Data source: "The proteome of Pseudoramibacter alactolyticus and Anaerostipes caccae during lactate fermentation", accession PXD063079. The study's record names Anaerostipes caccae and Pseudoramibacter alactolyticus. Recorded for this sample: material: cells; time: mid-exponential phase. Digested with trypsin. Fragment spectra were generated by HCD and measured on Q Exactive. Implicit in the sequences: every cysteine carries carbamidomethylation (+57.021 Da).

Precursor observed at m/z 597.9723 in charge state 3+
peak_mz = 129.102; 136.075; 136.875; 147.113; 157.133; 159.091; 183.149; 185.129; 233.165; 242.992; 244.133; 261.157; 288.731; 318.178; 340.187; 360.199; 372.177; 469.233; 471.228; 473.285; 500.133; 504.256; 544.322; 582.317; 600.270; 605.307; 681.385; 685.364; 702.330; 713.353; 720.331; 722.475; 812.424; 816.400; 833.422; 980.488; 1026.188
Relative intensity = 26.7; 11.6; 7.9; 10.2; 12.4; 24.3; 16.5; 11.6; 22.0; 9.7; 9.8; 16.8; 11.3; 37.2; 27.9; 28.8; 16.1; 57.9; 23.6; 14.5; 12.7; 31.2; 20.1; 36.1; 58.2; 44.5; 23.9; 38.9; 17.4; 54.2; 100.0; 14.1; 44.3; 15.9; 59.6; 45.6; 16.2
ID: MPLEEIVFLDTWGNK
Probability correct: 99%
Other possibilities: none in contention
Mods: none | Molecular formula: C83H126N18O24S | Monoisotopic mass: 1790.8913 Da | Precursor error: +2.1 ppm | Matched intensity: 80% | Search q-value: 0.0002 | Taxon: Anaerostipes caccae
Fragment matches:
y1	147.113
y2	261.157
y3	318.178
y4	504.256
y5	605.307
y6	720.331
y7	833.422
y8	980.488
b4	471.228
b5	600.270
b6	713.353
b7	812.424
y1-H2O	129.102
y2-NH3	244.133
y6-H2O	702.330
y7-NH3	816.400
a6	685.364
PLE internal	340.187
LEE internal	372.177
PLEE internal	469.233
PLEEI internal	582.317
PLEEIV internal	681.385
imm. W	159.091